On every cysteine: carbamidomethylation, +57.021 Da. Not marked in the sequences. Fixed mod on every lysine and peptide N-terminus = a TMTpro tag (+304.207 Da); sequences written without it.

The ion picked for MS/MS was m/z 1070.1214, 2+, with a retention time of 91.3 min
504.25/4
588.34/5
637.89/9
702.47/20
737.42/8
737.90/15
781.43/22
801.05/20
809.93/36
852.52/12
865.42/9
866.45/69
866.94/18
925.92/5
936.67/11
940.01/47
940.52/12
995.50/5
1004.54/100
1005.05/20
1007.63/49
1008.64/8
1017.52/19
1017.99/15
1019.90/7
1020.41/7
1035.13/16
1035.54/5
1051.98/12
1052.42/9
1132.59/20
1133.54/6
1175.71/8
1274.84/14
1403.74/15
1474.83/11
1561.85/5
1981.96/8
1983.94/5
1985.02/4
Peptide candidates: {"KQAAPAVEASGLFEL": 0.98}
Monoisotopic mass: 2138.2233 Da
Matched intensity: 77%
Bond coverage: 13 of 14
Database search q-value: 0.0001
Protein's organism: Streptomyces formicae
Residues whose order the peaks leave open: Q2-A3
What each peak is: b14++ 1004.54, b12++ 866.45, b4 1007.63, b13++ 940.01, b11++ 809.93, b10++ 781.43, y11 1132.59, b8++ 702.47, b11-H2O++ 801.05, y10-H2O 1017.52, b9++ 737.90, b8 1403.74, b7 1274.84, b3 936.67, b9 1474.83, b7++ 637.89, y8 or b2 865.42, b6 1175.71, b1 737.42, b4 M+1 1008.64, y11 M+1 1133.54, y10 1035.54, b10 1561.85, y4-NH3 504.25

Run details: The sample originates from Streptomyces formicae. Experimental condition: material: whole-cell biomass; medium: SFM agar; time: 5 days growth. Proteins were subjected to digestion with trypsin. Spectra from Orbitrap Eclipse, fragmentation method CID. Fragment tolerance: 0.5 m/z.